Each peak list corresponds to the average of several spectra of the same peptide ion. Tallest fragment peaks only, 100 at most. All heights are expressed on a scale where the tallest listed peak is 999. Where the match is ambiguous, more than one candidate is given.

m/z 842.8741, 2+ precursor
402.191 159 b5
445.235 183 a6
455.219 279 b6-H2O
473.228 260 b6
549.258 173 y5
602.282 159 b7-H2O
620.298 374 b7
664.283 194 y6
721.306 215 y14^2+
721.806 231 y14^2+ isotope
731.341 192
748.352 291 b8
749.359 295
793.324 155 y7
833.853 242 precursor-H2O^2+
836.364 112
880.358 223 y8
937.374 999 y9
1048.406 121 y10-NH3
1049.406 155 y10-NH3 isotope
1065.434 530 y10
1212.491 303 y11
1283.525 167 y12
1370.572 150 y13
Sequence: SGVASAFQGSEDSTADR, almost certain
Elemental formula: C67H105N21O30; Calculated mass: 1683.7336 Da; Order taken from the database: S1-V3, S13-R17

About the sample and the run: Sampled organism(s): Zea mays. Tandem mass spectra were obtained by CID.